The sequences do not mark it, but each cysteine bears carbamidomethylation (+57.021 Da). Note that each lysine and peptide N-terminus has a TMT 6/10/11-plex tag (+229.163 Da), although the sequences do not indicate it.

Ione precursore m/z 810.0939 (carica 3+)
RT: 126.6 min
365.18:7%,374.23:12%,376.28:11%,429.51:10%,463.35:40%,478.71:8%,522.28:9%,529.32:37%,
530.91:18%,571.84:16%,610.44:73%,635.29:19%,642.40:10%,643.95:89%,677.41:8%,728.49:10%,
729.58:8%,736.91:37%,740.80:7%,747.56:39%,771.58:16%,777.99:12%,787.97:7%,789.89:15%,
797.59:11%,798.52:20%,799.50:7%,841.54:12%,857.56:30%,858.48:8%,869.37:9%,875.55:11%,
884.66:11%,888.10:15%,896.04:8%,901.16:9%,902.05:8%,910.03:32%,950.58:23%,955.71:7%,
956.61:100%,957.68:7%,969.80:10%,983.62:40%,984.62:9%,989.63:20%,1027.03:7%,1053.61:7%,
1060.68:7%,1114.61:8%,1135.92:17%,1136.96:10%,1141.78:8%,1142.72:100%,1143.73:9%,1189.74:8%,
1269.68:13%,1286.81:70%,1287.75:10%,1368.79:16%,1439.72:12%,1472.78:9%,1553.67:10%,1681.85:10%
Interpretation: PSDLSQVWPEANQHFSK - 99%
Monoisotopic mass: 2427.2589 Da
Explained intensity: 75%
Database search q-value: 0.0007
Taxon: Homo sapiens
Observed mass: 2427.260 Da
Annotation:
365.18:7% unassigned,374.23:12% y4 2+,376.28:11% y1,429.51:10% unassigned,463.35:40% y2,478.71:8% unassigned,522.28:9% unassigned,529.32:37% b3,
530.91:18% y7 2+,571.84:16% b8 2+,610.44:73% y3,635.29:19% unassigned,642.40:10% b4,643.95:89% y9 2+,677.41:8% unassigned,728.49:10% unassigned,
729.58:8% unassigned,736.91:37% y10 2+,740.80:7% unassigned,747.56:39% y4,771.58:16% unassigned,777.99:12% unassigned,787.97:7% unassigned,789.89:15% unassigned,
797.59:11% unassigned,798.52:20% unassigned,799.50:7% unassigned,841.54:12% b13 2+ or y12-H2O 2+,857.56:30% b6,858.48:8% b6 M+1,869.37:9% unassigned,875.55:11% y5,
884.66:11% unassigned,888.10:15% unassigned,896.04:8% unassigned,901.16:9% b14-H2O 2+,902.05:8% unassigned,910.03:32% b14 2+,950.58:23% y14 2+,955.71:7% unassigned,
956.61:100% b7,957.68:7% b7 M+1,969.80:10% unassigned,983.62:40% b15 2+,984.62:9% unassigned,989.63:20% y6,1027.03:7% b16 2+,1053.61:7% unassigned,
1060.68:7% y7,1114.61:8% unassigned,1135.92:17% unassigned,1136.96:10% unassigned,1141.78:8% unassigned,1142.72:100% b8,1143.73:9% b8 M+1,1189.74:8% y8,
1269.68:13% y9-NH3,1286.81:70% y9,1287.75:10% y9 M+1,1368.79:16% b10,1439.72:12% b11,1472.78:9% y10,1553.67:10% unassigned,1681.85:10% b13

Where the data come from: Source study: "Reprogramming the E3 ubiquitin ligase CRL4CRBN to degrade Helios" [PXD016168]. Sampled organism(s): Homo sapiens. Sample details: run type: fraction series; strain: Jurkat; material: cells; health: T-cell acute lymphoblastic leukemia cell line; time: 4 hours; tmt channels: vehicle (DMSO) x3, ALV1 1 µM, ALV2 1 µM; fraction: 17. Peptides were produced with trypsin as the protease. Recorded with CID fragmentation (instrument: Orbitrap Fusion Lumos). Low-resolution MS/MS; allow 0.5 m/z on fragment masses.